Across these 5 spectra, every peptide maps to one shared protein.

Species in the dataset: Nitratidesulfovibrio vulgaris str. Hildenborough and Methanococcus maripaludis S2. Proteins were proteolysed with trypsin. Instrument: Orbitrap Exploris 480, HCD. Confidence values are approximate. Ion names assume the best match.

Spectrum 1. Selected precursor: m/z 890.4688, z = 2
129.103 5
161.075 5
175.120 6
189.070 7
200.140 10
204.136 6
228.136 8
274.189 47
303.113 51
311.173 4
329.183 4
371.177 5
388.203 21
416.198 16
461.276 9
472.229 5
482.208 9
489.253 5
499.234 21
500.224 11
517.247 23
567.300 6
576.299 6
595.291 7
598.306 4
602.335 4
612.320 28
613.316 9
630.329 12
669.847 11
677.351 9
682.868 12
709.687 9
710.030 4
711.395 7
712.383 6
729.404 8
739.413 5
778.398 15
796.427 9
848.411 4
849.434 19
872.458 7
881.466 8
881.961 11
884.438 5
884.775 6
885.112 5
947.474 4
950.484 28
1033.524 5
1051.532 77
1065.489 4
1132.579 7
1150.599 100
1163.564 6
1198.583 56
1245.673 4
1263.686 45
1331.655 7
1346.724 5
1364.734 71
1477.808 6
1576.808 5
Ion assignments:
  204.136 y2 +GK
  461.276 y4 +KE
  576.299 y5 +D
  677.351 y6 +T
  778.398 y7 +T
  849.434 y8 +A
  950.484 y9 +T
  1051.532 y10 +T
  1150.599 y11 +V
  1263.686 y12 +I
  1364.734 y13 +T
  682.868 y13++
  1477.808 y14 +I
  739.413 y14++
  796.427 y15++ +N
  189.070 b2 +GM
  303.113 b3 +N
  416.198 b4 +I
  517.247 b5 +T
  630.329 b6 +I
  729.404 b7 +V
  1576.808 b15
  129.103 y1-H2O
  1033.524 y10-H2O
  1132.579 y11-H2O
  1245.673 y12-H2O
  1346.724 y13-H2O
  499.234 b5-H2O
  500.224 b5-NH3
  612.320 b6-H2O
  711.395 b7-H2O
  712.383 b7-NH3
  161.075 a2
  388.203 a4
  489.253 a5
  602.335 a6
  881.466 precursor-H2O++
  881.961 precursor-NH3++
  200.140 int NI-CO
  228.136 int NI
  311.173 int NIT-H2O
  329.183 int NIT
Proposed peptide: GMNITIVTTATTDKEGK
Chance of being right: 99%

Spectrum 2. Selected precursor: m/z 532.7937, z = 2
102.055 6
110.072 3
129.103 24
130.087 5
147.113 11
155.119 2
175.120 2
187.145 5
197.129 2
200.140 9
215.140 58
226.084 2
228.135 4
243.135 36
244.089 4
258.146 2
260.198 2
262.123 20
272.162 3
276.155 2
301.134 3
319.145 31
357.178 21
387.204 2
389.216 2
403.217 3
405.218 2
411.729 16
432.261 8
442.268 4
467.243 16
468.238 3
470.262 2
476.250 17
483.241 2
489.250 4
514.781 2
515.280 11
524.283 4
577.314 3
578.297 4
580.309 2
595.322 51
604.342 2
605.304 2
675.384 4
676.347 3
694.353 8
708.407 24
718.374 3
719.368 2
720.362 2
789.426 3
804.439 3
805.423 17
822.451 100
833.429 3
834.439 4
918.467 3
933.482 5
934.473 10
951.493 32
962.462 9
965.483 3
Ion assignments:
  147.113 y1 +K
  276.155 y2 +E
  432.261 y3 +R
  595.322 y4 +Y
  708.407 y5 +I
  822.451 y6 +N
  411.729 y6++
  951.493 y7 +E
  476.250 y7++
  243.135 b2 +LE
  357.178 b3 +N
  470.262 b4 +I
  789.426 b6 +YR
  918.467 b7 +E
  129.103 y1-H2O
  130.087 y1-NH3
  258.146 y2-H2O
  577.314 y4-H2O
  578.297 y4-NH3
  804.439 y6-H2O
  805.423 y6-NH3
  403.217 y6-NH3++
  933.482 y7-H2O
  934.473 y7-NH3
  467.243 y7-H2O++
  215.140 a2
  442.268 a4
  524.283 precursor-NH3++
  200.140 int NI-CO
  228.135 int NI
  102.055 Imm-E
Proposed peptide: LENIYREK
Chance of being right: 99%

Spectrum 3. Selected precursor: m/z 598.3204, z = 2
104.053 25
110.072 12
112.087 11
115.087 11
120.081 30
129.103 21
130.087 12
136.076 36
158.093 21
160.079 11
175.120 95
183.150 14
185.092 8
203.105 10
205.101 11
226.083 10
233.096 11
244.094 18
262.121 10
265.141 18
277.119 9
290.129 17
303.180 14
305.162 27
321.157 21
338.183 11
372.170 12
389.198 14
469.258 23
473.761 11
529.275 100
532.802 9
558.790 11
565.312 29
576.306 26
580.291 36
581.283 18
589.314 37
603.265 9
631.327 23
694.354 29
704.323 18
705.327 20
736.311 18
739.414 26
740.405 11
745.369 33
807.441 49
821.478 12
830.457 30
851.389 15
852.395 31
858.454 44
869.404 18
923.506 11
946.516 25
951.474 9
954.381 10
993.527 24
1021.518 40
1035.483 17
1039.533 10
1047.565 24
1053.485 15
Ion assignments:
  175.120 y1 +R
  338.183 y2 +Y
  565.312 y4 +NI
  694.354 y5 +E
  807.441 y6 +L
  532.802 y8++ +TR
  233.096 b2 +MT
  389.198 b3 +R
  631.327 b5 +LE
  745.369 b6 +N
  858.454 b7 +I
  1021.518 b8 +Y
  158.093 y1-NH3
  321.157 y2-NH3
  946.516 y7-NH3
  473.761 y7-NH3++
  1047.565 y8-NH3
  372.170 b3-NH3
  205.101 a2
  830.457 a7
  993.527 a8
  589.314 precursor-H2O++
  226.083 int EN-H2O
  244.094 int EN
  104.053 Imm-M
  112.087 Imm-R-NH3
  136.076 Imm-Y
Proposed peptide: MTRLENIYR
Chance of being right: 99%

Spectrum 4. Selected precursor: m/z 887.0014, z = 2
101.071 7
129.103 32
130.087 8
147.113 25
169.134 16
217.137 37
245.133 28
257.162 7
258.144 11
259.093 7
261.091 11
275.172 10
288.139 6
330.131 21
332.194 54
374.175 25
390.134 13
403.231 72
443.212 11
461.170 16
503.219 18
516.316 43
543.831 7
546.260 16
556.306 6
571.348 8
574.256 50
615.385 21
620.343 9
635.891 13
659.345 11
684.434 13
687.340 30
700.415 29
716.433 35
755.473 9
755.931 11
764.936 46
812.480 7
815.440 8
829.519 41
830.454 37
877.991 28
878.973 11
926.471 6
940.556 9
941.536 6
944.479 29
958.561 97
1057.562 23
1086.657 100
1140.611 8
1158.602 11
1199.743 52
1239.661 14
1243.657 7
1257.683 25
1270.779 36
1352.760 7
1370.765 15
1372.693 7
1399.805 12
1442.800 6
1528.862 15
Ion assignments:
  147.113 y1 +K
  275.172 y2 +Q
  332.194 y3 +G
  403.231 y4 +A
  516.316 y5 +I
  615.385 y6 +V
  716.433 y7 +T
  829.519 y8 +L
  958.561 y9 +E
  1086.657 y10 +K
  543.831 y10++
  1199.743 y11 +L
  1270.779 y12 +A
  635.891 y12++
  700.415 y13++ +E
  1528.862 y14 +E
  764.936 y14++
  830.454 y15++ +M
  245.133 b2 +LM
  374.175 b3 +E
  503.219 b4 +E
  574.256 b5 +A
  687.340 b6 +L
  815.440 b7 +K
  944.479 b8 +E
  1057.562 b9 +L
  1158.602 b10 +T
  1257.683 b11 +V
  1370.765 b12 +I
  129.103 y1-H2O
  130.087 y1-NH3
  257.162 y2-H2O
  258.144 y2-NH3
  940.556 y9-H2O
  941.536 y9-NH3
  755.931 y14-H2O++
  926.471 b8-H2O
  1140.611 b10-H2O
  1239.661 b11-H2O
  620.343 b11-H2O++
  1352.760 b12-H2O
  217.137 a2
  546.260 a5
  659.345 a6
  877.991 precursor-H2O++
  259.093 int EE
  261.091 int ME
  330.131 int EEA
  390.134 int MEE
  443.212 int EEAL
  461.170 int MEEA
  101.071 Imm-Q
Proposed peptide: LMEEALKELTVIAGQK
Chance of being right: 99%

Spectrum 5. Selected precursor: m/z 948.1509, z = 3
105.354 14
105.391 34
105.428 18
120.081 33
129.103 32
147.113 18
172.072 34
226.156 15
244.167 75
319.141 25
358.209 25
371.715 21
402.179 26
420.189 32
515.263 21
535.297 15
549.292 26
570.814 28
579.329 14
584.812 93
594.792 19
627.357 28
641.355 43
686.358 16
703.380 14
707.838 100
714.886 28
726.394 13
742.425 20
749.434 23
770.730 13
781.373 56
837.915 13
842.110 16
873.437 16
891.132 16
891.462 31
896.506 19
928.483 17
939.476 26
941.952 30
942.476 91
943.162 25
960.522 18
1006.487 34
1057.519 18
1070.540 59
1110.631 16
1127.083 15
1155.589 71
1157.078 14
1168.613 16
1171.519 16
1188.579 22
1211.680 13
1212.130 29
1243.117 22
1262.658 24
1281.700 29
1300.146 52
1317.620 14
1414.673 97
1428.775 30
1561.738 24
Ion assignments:
  147.113 y1 +K
  244.167 y2 +P
  358.209 y3 +N
  742.425 y6 +RVE
  371.715 y6++
  928.483 y8 +AD
  1057.519 y9 +E
  1188.579 y10 +M
  594.792 y10++
  1317.620 y11 +E
  1414.673 y12 +P
  707.838 y12++
  1561.738 y13 +F
  781.373 y13++
  837.915 y14++ +I
  873.437 y15++ +A
  941.952 y16++ +H
  1006.487 y17++ +E
  1070.540 y18++ +K
  1127.083 y19++ +I
  1155.589 y20++ +G
  1212.130 y21++ +L
  1262.658 y22++ +T
  842.110 y22+++
  891.132 y23+++ +F
  172.072 b2 +GN
  319.141 b3 +F
  420.189 b4 +T
  703.380 b7 +LGI
  960.522 b9 +KE
  549.292 b10++ +H
  1168.613 b11 +A
  584.812 b11++
  1281.700 b12 +I
  641.355 b12++
  1428.775 b13 +F
  714.886 b13++
  1243.117 b22++
  1300.146 b23++ +N
  129.103 y1-H2O
  226.156 y2-H2O
  402.179 b4-H2O
  515.263 b5-H2O
  686.358 b7-NH3
  942.476 precursor-NH3+++
  120.081 Imm-F
  891.462 y23+++ iso1
Proposed peptide: GNFTLGIKEHAIFPEMEADRVENPK
Chance of being right: 99%

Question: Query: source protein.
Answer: Large ribosomal subunit protein uL5 (rplE, Q72CG8, Nitratidesulfovibrio vulgaris).

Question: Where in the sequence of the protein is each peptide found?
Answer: MTRLENIYR (1-9), LENIYREK (4-11), LMEEALKELTVIAGQK (49-64), GNFTLGIKEHAIFPEMEADRVENPK (126-150), GMNITIVTTATTDKEGK (151-167).

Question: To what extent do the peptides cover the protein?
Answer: Residues covered: 69; residues in the protein: 179; coverage: 39%.